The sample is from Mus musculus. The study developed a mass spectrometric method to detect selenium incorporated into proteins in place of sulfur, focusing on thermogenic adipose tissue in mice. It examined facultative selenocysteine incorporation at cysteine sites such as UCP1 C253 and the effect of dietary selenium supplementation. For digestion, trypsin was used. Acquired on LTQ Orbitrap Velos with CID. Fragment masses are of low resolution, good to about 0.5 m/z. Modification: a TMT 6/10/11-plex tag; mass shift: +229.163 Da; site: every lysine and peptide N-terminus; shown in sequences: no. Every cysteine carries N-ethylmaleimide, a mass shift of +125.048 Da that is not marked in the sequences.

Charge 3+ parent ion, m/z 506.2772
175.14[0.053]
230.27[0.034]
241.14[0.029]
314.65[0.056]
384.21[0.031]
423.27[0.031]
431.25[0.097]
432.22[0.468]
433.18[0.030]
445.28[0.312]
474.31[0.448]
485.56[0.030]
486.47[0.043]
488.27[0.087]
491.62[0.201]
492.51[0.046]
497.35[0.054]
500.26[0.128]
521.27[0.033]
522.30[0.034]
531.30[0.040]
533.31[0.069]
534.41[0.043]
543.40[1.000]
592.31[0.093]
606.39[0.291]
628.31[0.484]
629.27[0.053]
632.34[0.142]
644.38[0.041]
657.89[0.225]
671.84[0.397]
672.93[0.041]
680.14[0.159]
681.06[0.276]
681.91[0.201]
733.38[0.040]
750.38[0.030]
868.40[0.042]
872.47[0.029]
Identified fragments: y(1) +R (175.14), y(4) +PAM (474.31), y(5) +G (531.30), y(6) +P (628.31), y(6)^2 (314.65), y(10)^2 (543.40), b(2) +SD (432.22), b(3) +T (533.31), b(4) +V (632.34), b(5) +T (733.38), b(6)^2 +R (445.28), b(8)^2 +PG (522.30), b(10)^2 +PA (606.39), b(11)^2 +M (671.84), b(6)-NH3 (872.47), precursor-H2O^3 (500.26), b(2) 13C (433.18), y(6) 13C (629.27)
Proposed peptide: SDTVTRPGPAMR
P(correct): 99%
Alternatives: none in contention
Modifications: only the fixed ones; Formula: C60[13C]4H110N19[15N]O20S; Theoretical neutral mass: 1515.8031 Da; Intensity explained: 69%; Cleavages seen: 9 of 11; Observed mass: 1515.810 Da